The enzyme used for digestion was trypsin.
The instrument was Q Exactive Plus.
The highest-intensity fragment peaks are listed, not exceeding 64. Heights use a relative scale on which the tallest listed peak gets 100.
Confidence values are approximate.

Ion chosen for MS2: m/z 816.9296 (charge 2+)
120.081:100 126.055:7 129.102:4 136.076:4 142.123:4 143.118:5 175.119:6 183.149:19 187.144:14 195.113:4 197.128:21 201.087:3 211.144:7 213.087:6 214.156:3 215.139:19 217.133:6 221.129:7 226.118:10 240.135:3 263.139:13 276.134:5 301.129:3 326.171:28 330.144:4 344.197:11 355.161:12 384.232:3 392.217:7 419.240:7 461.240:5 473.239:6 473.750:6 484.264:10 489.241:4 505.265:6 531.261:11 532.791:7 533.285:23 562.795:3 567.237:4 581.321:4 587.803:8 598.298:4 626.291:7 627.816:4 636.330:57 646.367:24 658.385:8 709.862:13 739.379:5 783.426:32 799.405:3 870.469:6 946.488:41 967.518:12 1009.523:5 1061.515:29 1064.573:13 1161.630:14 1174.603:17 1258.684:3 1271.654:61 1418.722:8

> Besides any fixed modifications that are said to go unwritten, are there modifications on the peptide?
None.

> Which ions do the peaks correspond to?
* 263.14 = y2
* 419.24 = y3
* 533.29 = y4
* 646.37 = y5
* 783.43 = y6
* 392.22 = y6(2+)
* 946.49 = y7
* 473.75 = y7(2+)
* 1061.52 = y8
* 531.26 = y8(2+)
* 1174.60 = y9
* 587.80 = y9(2+)
* 1271.65 = y10
* 636.33 = y10(2+)
* 1418.72 = y11
* 709.86 = y11(2+)
* 215.14 = b2
* 627.82 = y10-17(2+)
* 197.13 = b2-18
* 344.20 = b3-18
* 187.14 = a2
* 183.15 = int PL-28
* 211.14 = int PL
* 301.13 = int YH
* 326.17 = int PLD
* 384.23 = int LNR
* 473.24 = int FPLD
* 626.29 = int PLDYH
* 739.38 = int PLDYHL
* 120.08 = imm F
* 136.08 = imm Y

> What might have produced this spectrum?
{"LTFPLDYHLNRPF": "99%"}

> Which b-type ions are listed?
b2.